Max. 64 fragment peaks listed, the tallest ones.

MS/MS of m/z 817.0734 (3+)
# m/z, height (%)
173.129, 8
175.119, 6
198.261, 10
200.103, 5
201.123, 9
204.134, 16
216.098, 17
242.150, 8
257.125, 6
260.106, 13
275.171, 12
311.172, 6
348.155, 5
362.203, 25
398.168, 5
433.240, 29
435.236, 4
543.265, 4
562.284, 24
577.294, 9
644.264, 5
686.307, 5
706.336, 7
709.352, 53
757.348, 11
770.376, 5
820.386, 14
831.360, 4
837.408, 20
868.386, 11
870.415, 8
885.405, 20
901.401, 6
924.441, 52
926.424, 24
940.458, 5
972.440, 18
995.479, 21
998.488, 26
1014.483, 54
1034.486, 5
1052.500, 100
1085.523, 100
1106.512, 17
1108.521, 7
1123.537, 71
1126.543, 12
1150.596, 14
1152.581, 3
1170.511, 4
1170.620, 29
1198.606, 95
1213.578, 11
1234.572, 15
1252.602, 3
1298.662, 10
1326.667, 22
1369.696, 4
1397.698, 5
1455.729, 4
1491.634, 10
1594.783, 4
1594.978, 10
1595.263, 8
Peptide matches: {"LSQLDDRADALQAGASQFEASAGK": 0.99}
Protein match: Synaptobrevin, putative/Pfam:PF00957 (A0A3Q0KKK3) | Species: Schistosoma mansoni | Precursor neutral mass: 2448.198 Da
Fragment ions:
173.129 a2
200.103 QA internal
201.123 b2
204.134 y2
216.098 SQ internal
242.150 QL internal
257.125 QAG internal
275.171 y3
311.172 b3-18
348.155 FEA internal
362.203 y4
433.240 y5
543.265 b10^2
562.284 y6
709.352 y7
820.386 y8-17
837.408 y8
924.441 y9
995.479 y10
1014.483 b9
1034.486 y11-18
1052.500 y11
1085.523 b10
1106.512 y12-17
1123.537 y12
1198.606 b11
1234.572 y13-17
1298.662 a12
1326.667 b12
1397.698 b13
1594.783 b16-18

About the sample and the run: In terms of species, the sample is from Schistosoma mansoni. Experimental condition: material: esophageal fragment; time: adult, 45 days after mouse infection. Protein digestion was performed with trypsin.